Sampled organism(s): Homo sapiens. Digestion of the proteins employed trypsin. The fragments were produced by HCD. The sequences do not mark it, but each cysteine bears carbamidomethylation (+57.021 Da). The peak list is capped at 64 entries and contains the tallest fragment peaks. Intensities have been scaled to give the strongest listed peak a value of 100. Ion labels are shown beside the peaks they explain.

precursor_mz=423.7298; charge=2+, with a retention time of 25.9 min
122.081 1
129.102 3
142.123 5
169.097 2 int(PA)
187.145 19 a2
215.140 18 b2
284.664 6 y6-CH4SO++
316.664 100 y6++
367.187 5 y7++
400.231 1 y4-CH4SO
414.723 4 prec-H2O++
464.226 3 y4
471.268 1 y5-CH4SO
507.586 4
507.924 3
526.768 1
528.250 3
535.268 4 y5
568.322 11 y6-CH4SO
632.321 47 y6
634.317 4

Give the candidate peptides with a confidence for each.
ITPAM(ox)AAR, probability 0.99